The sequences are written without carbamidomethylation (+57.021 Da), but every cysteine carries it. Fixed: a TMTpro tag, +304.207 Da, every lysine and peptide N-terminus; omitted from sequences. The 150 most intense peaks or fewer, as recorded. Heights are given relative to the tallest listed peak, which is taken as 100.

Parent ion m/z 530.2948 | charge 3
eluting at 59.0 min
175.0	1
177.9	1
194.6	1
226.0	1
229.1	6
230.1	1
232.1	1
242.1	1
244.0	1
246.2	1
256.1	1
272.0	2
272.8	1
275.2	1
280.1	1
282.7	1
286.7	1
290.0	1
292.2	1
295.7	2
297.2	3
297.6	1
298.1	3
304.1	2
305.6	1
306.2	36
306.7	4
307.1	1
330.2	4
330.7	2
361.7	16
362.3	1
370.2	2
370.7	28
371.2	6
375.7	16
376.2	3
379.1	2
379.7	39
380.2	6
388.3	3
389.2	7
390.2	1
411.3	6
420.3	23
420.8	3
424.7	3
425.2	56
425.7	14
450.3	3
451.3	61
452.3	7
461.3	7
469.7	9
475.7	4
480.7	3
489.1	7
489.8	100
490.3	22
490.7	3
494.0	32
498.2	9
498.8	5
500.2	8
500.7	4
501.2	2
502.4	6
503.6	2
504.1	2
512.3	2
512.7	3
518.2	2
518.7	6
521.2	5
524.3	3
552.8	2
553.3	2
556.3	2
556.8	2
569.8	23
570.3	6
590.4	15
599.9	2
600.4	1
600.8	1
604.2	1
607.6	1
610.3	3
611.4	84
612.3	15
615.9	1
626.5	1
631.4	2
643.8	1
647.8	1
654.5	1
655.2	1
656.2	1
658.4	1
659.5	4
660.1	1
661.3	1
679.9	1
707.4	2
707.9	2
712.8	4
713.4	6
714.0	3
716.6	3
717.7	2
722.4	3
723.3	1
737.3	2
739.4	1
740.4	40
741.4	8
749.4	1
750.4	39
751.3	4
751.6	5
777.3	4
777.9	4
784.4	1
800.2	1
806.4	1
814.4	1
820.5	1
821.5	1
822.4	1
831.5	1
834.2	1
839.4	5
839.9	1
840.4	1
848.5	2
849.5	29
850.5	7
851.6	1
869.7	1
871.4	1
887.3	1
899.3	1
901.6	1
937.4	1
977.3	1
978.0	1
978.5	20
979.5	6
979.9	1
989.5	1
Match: ATLCVECK (99%)
Modified residues: only the fixed ones
Error: +1.0 ppm
Intensity explained: 63%
Backbone bonds with an ion: 6 of 7
Organism: Streptomyces formicae
Order not shown by the fragments: A1-T2
Assigned peaks: 451.3 -> y1, 611.4 -> y2, 306.2 -> y2^2, 740.4 -> y3, 370.7 -> y3^2, 839.4 -> y4, 420.3 -> y4^2, 500.2 -> y5^2, 556.8 -> y6^2, 590.4 -> b3, 750.4 -> b4, 375.7 -> b4^2, 849.5 -> b5, 425.2 -> b5^2, 978.5 -> b6, 489.8 -> b6^2, 569.8 -> b7^2, 452.3 -> y1+i, 612.3 -> y2+i, 741.4 -> y3+i, 751.3 -> b4+i, 850.5 -> b5+i, 979.5 -> b6+i

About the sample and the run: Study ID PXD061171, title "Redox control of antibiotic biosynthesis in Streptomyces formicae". Sample origin: Streptomyces formicae. Proteins were cut into peptides with trypsin. Acquisition details: instrument Orbitrap Eclipse, fragmentation CID. The fragment scans are low resolution (about ±0.5 m/z).